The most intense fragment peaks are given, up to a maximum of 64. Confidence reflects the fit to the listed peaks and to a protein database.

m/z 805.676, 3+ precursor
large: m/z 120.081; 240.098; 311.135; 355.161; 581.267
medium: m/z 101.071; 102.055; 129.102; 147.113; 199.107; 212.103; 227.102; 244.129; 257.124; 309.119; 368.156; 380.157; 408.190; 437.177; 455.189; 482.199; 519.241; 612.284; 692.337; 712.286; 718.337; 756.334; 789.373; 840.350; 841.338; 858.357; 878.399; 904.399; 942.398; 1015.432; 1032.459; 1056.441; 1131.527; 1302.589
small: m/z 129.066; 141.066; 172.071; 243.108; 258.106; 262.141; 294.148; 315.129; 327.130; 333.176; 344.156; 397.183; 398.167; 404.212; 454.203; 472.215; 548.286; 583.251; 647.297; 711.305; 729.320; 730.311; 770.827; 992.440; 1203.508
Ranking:
1) QQSAGQEEPEQFNGEGSGFNM[+15.9949]K, probability 99%
Modifications: oxidation on M21 | Chemical formula: C99H147N29O40S | Theoretical neutral mass: 2414.0081 Da | Intensity explained: 61% | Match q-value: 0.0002 | Order taken from the database: A4-G5, Q6-E7, P9-Q11, G14-E15, G16-S17, G18-F19
Peak labels:
101.071: a1
102.055: E immonium
120.081: F immonium
129.066: internal AG
129.102: y1-H2O
147.113: y1
172.071: internal NG
199.107: internal EP-CO
227.102: internal EP
240.098: b2-NH3
257.124: b2
258.106: internal QE
294.148: y2
315.129: internal GQE
327.130: b3-NH3
344.156: b3
355.161: internal PEQ
397.183: b4-H2O
398.167: b4-NH3
408.190: y3
454.203: b5-H2O
455.189: b5-NH3
472.215: b5
548.286: y5-CH4SO
583.251: b6-NH3
612.284: y5
692.337: y7-CH4SO
711.305: b7-H2O
712.286: b7-NH3
729.320: b7
756.334: y7
770.827: y14-NH3^2+
840.350: b8-H2O
841.338: b8-NH3
858.357: b8
878.399: y9-CH4SO
942.398: y9
992.440: y10-CH4SO
1056.441: y10
1203.508: y11

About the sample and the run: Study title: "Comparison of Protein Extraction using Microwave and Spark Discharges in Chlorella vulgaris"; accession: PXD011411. organism=Chlorella vulgaris. Sample conditions: material: whole cells; treatment: spark discharge; extract: pellet; time: directly processed. Proteins were subjected to digestion with trypsin. Instrument: Q Exactive, HCD.